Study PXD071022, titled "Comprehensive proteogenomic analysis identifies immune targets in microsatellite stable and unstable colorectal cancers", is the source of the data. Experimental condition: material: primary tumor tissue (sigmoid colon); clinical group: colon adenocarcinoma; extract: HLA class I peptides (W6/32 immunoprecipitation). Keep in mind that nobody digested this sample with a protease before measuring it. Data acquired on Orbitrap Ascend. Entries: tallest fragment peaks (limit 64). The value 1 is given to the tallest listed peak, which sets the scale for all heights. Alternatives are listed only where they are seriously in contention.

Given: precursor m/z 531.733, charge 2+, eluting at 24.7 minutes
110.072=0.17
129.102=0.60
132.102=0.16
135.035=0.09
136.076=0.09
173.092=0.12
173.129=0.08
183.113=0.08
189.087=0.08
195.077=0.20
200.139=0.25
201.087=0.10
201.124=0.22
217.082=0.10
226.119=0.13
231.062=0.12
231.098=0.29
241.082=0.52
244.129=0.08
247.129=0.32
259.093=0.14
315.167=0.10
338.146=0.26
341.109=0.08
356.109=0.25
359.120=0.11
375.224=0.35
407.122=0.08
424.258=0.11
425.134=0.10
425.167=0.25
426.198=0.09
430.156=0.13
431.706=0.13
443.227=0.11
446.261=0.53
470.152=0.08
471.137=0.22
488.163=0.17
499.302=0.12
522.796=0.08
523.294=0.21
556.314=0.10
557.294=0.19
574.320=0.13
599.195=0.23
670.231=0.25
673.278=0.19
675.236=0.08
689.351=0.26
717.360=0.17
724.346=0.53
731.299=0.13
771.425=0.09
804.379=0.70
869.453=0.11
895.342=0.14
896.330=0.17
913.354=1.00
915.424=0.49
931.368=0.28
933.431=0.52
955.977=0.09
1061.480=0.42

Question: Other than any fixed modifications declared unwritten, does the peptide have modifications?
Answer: Negative.

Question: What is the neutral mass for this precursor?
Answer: 1061.451 Da, from (m/z − 1.00728) × 2.

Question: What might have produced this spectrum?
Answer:
1. EEDDQAKDI: 0.99

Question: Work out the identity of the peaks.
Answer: y1 at 132.102, int AK at 200.139, int DD at 231.062, a2 at 231.098, b2-H2O at 241.082, int KD at 244.129, y2 at 247.129, b2 at 259.093, int AKD at 315.167, b3-H2O at 356.109, int DDQ at 359.120, y3 at 375.224, int DDQA at 430.156, int DQAK at 443.227, y4 at 446.261, b4-H2O at 471.137, int EDDQ at 488.163, y5-H2O at 556.314, y5-NH3 at 557.294, y5 at 574.320, b5-H2O at 599.195, b6-H2O at 670.231, y6 at 689.351, y7 at 804.379, b8-H2O at 913.354, b8 at 931.368, y8 at 933.431

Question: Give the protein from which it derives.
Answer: YEATS domain-containing protein 4 (YEATS4, O95619), residues 219 to 227.

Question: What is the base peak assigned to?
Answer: You are looking at b8-H2O at m/z 913.354, which corresponds to the first 8 residues (EEDDQAKD), charge 1+ after loss of water.